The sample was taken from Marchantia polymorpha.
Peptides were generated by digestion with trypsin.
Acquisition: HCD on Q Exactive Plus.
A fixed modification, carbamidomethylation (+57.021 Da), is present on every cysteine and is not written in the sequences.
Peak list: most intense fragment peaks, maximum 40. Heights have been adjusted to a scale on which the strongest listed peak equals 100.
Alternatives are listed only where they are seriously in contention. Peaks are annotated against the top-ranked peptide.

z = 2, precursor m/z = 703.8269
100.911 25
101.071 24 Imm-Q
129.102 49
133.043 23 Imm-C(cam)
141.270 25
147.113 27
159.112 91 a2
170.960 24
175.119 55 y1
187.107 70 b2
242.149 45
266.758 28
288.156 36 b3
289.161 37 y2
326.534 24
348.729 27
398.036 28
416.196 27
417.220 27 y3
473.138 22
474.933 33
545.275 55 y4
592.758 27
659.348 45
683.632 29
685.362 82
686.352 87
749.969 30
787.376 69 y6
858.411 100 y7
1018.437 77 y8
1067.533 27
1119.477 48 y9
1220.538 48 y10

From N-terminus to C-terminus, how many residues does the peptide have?
It has 12 residues.

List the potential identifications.
SVTTCAQNQQNR, 99%